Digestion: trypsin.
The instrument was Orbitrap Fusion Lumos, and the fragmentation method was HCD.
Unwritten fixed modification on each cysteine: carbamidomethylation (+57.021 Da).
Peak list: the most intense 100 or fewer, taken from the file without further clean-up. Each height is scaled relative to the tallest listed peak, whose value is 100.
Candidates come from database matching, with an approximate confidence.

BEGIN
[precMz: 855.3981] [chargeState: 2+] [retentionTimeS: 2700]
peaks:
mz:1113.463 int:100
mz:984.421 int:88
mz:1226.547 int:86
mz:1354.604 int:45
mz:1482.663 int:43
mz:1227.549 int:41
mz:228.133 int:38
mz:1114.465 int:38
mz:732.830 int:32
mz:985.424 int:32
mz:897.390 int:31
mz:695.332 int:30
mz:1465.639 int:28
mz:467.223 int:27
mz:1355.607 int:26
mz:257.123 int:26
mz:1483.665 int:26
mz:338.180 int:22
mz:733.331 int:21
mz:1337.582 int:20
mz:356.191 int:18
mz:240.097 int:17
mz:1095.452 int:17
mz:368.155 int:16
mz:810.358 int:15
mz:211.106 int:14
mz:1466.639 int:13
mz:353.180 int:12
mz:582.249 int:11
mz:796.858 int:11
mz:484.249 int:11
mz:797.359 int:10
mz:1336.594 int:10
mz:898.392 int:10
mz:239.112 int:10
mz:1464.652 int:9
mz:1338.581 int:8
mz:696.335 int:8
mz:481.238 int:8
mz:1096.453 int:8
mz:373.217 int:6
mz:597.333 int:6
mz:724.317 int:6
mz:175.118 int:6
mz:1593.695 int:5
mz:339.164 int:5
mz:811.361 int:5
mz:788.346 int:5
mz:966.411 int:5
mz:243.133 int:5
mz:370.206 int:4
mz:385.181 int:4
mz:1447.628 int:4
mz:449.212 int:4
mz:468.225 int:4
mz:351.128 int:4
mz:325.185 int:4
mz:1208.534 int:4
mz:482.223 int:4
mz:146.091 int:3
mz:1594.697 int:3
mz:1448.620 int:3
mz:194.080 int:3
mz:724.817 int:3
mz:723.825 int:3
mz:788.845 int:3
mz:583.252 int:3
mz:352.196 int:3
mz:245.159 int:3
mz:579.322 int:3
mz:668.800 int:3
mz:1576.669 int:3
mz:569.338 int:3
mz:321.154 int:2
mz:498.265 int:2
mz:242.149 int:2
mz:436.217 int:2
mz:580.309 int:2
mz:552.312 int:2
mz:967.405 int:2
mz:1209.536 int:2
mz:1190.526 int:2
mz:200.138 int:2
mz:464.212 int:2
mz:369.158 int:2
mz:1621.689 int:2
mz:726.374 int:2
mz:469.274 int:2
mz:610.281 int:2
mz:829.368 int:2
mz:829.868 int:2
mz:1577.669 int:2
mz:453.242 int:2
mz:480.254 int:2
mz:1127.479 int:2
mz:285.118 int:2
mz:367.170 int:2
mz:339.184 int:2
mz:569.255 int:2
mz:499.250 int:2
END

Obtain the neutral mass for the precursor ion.
1708.782 Da; that is (m/z − 1.00728) times 2.

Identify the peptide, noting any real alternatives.
1. VQQQLESSDLDQ(+0.98)YR | 0.98

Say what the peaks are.
y1 175.12
y2 338.18
y3 467.22
y4 582.25
y5 695.33
y6 810.36
y7 897.39
y8 984.42
y9 1113.46
y10 1226.55
y11 1354.60
y12 1482.66
b2 228.13
b3 356.19
b4 484.25
b5 597.33
b6 726.37
y2-NH3 321.15
y3-H2O 449.21
y8-H2O 966.41
y9-H2O 1095.45
y10-H2O 1208.53
y11-H2O 1336.59
y11-NH3 1337.58
y11-H2O^2 668.80
y12-H2O 1464.65
y12-NH3 1465.64
y12-H2O^2 732.83
y13-NH3 1593.70
y13-H2O^2 796.86
b2-NH3 211.11
b3-NH3 339.16
b5-H2O 579.32
b5-NH3 580.31
a2 200.14
a5 569.34
int. QL 242.15
int. LE 243.13
int. QQ 257.12
int. QQL 370.21
int. QQQ 385.18
int. QQQL 498.27
int. QQLE 499.25
y2 13C 339.18
y3 13C 468.23
y4 13C 583.25
y5 13C 696.34
y12-H2O^2 13C 733.33
y13-H2O^2 13C 797.36
y6 13C 811.36
y7 13C 898.39
y8 13C 985.42
y9-H2O 13C 1096.45
y9 13C 1114.47
y10-H2O 13C 1209.54
y10 13C 1227.55
y11-NH3 13C 1338.58
y11 13C 1355.61
y12-NH3 13C 1466.64
y12 13C 1483.67
y13-NH3 13C 1594.70

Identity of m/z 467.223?
The ion observed at m/z 467.223 is y3. It represents the last 3 residues (QYR), charge 1+.

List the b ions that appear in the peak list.
b2, b3, b4, b5 and b6.

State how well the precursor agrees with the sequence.
The error is -5.1 ppm relative to the theoretical m/z of 855.4025.